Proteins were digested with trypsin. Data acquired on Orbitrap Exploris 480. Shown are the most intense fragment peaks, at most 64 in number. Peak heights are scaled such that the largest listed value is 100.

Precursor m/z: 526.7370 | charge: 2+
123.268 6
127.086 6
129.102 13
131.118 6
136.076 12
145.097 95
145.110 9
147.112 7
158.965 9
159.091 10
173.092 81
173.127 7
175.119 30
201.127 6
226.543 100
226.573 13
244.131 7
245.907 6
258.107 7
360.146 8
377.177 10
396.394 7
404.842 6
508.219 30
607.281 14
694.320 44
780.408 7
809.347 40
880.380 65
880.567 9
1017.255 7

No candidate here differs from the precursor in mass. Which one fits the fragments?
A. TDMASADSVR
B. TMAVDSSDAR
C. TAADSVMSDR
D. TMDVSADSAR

Answer: C
Matches among the b and y ions: 1 for A, 1 for B, 9 for C and 1 for D.

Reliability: 0.99
Fragment annotation: 145.097 (a2) | 173.092 (b2) | 175.119 (y1) | 244.131 (b3) | 258.107 (internal AAD) | 360.146 (y3-NH3) | 377.177 (y3) | 508.219 (y4) | 607.281 (y5) | 694.320 (y6) | 809.347 (y7) | 880.380 (y8)